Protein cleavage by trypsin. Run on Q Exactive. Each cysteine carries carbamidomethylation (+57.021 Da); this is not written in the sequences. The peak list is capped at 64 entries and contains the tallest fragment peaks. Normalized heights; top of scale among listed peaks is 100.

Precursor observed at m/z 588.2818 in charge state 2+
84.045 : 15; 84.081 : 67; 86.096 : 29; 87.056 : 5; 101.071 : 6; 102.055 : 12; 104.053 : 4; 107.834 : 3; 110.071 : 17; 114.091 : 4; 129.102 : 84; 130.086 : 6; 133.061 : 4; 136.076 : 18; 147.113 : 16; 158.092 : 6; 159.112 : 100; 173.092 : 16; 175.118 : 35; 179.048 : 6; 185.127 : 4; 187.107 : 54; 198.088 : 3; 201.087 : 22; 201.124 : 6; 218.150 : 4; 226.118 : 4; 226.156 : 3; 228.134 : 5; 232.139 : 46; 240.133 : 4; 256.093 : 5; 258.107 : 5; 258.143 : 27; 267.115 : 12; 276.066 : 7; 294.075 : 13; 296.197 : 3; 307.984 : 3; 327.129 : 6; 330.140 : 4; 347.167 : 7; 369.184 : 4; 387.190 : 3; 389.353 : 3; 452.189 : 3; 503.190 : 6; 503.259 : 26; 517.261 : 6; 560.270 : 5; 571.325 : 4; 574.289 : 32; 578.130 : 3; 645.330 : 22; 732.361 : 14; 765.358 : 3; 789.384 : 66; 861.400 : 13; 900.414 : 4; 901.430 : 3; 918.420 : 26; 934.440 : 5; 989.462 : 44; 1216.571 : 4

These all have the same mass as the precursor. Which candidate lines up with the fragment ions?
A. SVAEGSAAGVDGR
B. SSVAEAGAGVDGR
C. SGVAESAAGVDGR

Chosen: A (SVAEGSAAGVDGR).

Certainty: probable
Annotation: y1+ at 175.118, y2+ at 232.139, y3+ at 347.167, y5+ at 503.259, y6+ at 574.289, y7+ at 645.330, y8+ at 732.361, y9+ at 789.384, y10+ at 918.420, y11+ at 989.462, b2+ at 187.107, b3+ at 258.143, b4+ at 387.190, y1-NH3+ at 158.092, y3-NH3+ at 330.140, y10-H2O+ at 900.414, b3-H2O+ at 240.133, a2+ at 159.112, AE-CO internal at 173.092, AE internal at 201.087, AGV internal at 228.134, AEG internal at 258.107, imm E-H2O at 84.045, imm E at 102.055